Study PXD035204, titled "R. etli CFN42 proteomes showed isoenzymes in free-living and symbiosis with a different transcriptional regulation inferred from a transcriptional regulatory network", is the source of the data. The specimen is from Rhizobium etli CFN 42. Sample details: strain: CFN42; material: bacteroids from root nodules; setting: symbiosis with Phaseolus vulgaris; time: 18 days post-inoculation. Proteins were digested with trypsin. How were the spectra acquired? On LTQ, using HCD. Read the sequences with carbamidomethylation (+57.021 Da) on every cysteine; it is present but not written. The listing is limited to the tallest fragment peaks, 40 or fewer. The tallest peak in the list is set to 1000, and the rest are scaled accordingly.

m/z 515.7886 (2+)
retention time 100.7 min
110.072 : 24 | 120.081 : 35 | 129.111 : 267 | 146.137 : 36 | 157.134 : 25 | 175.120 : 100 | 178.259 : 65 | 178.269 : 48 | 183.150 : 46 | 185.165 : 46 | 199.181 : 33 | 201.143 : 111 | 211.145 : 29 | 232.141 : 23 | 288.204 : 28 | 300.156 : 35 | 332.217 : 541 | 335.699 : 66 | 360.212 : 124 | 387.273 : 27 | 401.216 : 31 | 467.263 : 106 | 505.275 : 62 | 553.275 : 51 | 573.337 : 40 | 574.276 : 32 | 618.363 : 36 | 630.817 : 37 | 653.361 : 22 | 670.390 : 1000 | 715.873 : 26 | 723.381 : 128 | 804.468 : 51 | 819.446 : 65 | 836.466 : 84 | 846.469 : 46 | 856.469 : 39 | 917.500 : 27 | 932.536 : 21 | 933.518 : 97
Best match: PPLGISSFGR
Confidence: 0.99
Chemical formula: C47H75N13O13
Calculated mass: 1029.5607 Da
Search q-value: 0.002
Neutral mass: 1029.563 Da
Peptide ends: one end was not made by the enzyme
Labelled peaks: 175.120 is y1+ +R, 232.141 is y2+ +G, 553.275 is y5+ +SSF, 723.381 is y7+ +GI, 836.466 is y8+ +L, 933.518 is y9+ +P, 467.263 is y9++, 819.446 is y8-NH3+, 120.081 is imm(F)